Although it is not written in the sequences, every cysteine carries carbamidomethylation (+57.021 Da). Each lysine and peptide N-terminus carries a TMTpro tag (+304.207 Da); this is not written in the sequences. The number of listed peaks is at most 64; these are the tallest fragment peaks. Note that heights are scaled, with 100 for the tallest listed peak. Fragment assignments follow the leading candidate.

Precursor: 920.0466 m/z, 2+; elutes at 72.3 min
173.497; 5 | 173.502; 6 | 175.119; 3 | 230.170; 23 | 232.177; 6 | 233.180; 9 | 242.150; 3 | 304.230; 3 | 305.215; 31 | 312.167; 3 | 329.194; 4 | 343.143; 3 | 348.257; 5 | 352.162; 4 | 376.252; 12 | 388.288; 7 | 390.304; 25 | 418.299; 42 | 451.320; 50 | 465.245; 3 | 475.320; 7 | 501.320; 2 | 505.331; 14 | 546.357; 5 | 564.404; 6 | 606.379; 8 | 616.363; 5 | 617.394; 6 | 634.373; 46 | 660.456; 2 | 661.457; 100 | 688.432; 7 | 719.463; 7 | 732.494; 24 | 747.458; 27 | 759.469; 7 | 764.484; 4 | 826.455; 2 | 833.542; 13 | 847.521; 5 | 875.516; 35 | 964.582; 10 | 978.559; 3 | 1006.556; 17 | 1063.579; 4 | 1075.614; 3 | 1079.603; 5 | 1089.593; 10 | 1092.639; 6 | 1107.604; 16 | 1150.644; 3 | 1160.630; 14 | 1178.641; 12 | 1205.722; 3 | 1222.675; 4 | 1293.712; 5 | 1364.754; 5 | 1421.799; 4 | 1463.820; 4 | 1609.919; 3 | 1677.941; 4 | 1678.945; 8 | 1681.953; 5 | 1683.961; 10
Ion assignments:
242.15 → int(IQ)
305.22 → tag ion
390.30 → a1
418.30 → b1
451.32 → y1
505.33 → b2
564.40 → y2
606.38 → a3
616.36 → b3-18
634.37 → b3
661.46 → y3
719.46 → a4
732.49 → y4
747.46 → b4
833.54 → y5
847.52 → a5
875.52 → b5
964.58 → y6
978.56 → a6
1006.56 → b6
1075.61 → y7-17
1079.60 → a7
1089.59 → b7-18
1092.64 → y7
1107.60 → b7
1150.64 → a8
1160.63 → b8-18
1178.64 → b8
1205.72 → y8
1421.80 → y10
Proposed sequence: ISEIQMTAPLK - firm, 99%
Modified residues: only the fixed ones
Chemical formula: C70[13C]14H145N15[15N]4O23S
Theoretical neutral mass: 1838.0833 Da
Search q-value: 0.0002
Protein match: Dystonin (Dst, A0A8I5ZQD4)
Protein's organism: Rattus norvegicus
Observed mass: 1838.079 Da

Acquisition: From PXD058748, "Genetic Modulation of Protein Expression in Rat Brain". The sample derives from Rattus norvegicus. Recorded for this sample: material: whole brain. The proteins underwent trypsin digestion. Acquisition details: instrument Orbitrap Fusion, fragmentation HCD.